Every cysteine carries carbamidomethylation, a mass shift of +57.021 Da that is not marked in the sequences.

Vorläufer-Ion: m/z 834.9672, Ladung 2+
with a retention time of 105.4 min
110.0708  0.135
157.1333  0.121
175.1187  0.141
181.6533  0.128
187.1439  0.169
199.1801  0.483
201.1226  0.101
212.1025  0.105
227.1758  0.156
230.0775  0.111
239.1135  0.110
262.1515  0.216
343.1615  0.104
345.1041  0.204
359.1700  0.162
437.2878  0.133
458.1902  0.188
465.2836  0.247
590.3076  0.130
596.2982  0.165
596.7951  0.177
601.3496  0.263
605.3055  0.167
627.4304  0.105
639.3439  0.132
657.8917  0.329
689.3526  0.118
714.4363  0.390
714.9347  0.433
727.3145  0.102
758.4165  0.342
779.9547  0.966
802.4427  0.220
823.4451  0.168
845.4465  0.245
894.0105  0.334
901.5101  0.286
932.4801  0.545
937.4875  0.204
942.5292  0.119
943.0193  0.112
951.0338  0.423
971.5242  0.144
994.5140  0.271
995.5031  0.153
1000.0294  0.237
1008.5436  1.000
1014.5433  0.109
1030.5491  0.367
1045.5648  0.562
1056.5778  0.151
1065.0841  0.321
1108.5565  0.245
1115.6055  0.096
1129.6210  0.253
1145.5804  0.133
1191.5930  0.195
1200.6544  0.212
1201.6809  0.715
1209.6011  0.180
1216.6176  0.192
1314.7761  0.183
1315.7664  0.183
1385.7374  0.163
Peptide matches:
1. ALVGQAVEVLVATGEGR (prob. 0.90)
Modifications: none | Precursor mass error: -0.5 ppm | Source protein: tRNA-2-methylthio-N(6)-dimethylallyladenosine synthase (miaB, P9WK05) | Protein's organism: Mycobacterium tuberculosis | Precursor neutral mass: 1667.920 Da | Order not fixed by the main ion series: A1-V3, G4-Q5, V11-G16
What each peak is: 175.1187 = y1 +R, 689.3526 = y7, 802.4427 = y8 +L, 901.5101 = y9 +V, 1030.5491 = y10 +E, 1129.6210 = y11 +V, 1200.6544 = y12 +A, 1385.7374 = y14 +GQ, 157.1333 = a2

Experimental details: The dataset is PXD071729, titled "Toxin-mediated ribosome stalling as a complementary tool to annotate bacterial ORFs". The material is from Mycobacterium tuberculosis H37Rv. The digestion used trypsin. Acquisition instrument: Orbitrap Eclipse.